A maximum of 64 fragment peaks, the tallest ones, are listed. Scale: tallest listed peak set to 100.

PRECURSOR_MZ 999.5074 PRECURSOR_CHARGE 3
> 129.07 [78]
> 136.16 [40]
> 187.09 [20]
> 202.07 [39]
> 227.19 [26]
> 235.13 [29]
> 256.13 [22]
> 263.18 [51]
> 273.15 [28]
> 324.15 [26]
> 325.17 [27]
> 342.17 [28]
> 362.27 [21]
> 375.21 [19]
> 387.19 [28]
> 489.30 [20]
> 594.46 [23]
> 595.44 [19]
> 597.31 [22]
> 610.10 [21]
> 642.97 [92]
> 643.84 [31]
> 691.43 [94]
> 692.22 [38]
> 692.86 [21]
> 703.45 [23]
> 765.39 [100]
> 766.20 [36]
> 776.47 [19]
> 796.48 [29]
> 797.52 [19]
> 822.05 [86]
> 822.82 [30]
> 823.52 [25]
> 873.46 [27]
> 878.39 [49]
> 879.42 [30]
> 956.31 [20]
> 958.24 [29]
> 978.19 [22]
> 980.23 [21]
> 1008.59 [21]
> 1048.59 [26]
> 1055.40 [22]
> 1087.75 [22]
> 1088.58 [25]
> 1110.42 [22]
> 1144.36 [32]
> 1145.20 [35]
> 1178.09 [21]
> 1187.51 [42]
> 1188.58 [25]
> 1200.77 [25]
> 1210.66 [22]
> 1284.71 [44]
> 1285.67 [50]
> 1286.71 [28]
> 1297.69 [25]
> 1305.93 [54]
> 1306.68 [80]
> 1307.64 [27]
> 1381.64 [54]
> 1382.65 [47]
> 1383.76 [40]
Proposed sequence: NSANPLLLNSSSKDSSPPPEECLQLLSR
Probability: 90%
Precursor mass error: +2.8 ppm | Share of listed intensity explained: 34% | Bond coverage: 10 of 27 | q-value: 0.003 | Neutral mass: 2995.500 Da | Order not fixed by the main ion series: N1-S2, P5-L6, N9-S16, P19-L25, L26-R28
Ion assignments:
202.07: b2
256.13: b3-NH3
273.15: b3
375.21: y3
387.19: b4
594.46: y10 2+ or y16-H2O 3+
597.31: b6
642.97: y11 2+
691.43: y12 2+
823.52: b8
978.19: y18-H2O 2+
1087.75: y20 2+
1144.36: y21 2+
1187.51: y10
1188.58: y10 13C
1200.77: y22 2+
1284.71: y11
1305.93: y24 2+
1381.64: y12
1382.65: y12 13C

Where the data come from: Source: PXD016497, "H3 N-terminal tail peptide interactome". Species sampled: Xenopus laevis. Experimental condition: material: egg extract; extract: biotinylated H3.3 N-terminal tail peptide pull-down, streptavidin beads. Digestion enzyme: trypsin. Precursors were fragmented using HCD; instrument: Orbitrap Fusion. Fragment tolerance: 0.5 m/z.